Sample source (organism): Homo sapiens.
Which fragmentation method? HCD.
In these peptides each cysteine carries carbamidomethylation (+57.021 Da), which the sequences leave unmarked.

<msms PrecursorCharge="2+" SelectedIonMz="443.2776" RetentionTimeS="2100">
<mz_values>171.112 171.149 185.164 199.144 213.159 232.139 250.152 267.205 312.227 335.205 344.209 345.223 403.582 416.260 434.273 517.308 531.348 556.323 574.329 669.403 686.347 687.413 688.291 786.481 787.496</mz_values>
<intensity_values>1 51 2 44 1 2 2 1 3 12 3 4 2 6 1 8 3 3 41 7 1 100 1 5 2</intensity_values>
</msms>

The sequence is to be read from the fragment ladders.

Precursor record: m/z 443.2776 | charge 2+ | neutral mass 884.541 Da.

The y series is read from the C-terminus and starts from water plus a proton (19.018):
y2 232.139: +213.121 = a gap that fits G + R, or N + V (order open)
y3 345.223: +113.084 = L/I
y4 416.260: +71.037 = A
y5 517.308: +101.048 = T
y6 574.329: +57.021 = G
y7 687.413: +113.084 = L/I
y8 786.481: +99.068 = V
Delta (MH+ - last y): 99.07 = V

b ions: N-terminus first, starting mass one proton (1.007):
b2 199.144: +198.137 = a gap consistent with V + V
b3 312.227: +113.083 = L/I

Result: VVLGTAL(213.121 Da), incomplete where a mass is shown. Each L may be isoleucine.

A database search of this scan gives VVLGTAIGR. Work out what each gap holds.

GR accounts for the 213.121 gap (calc. 213.123).
The peptide's calculated mass is 884.544 Da.

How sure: very high, 99%
Peaks accounted for: 171.112 [internal-LG], 171.149 [a2], 185.164 [internal-VL-CO], 199.144 [b2], 213.159 [internal-VL], 232.139 [y2], 250.152 [y5-H2O++], 312.227 [b3], 335.205 [y7-H2O++], 344.209 [y7++], 345.223 [y3], 416.260 [y4], 434.273 [p-H2O++], 517.308 [y5], 556.323 [y6-H2O], 574.329 [y6], 669.403 [y7-H2O], 687.413 [y7], 786.481 [y8]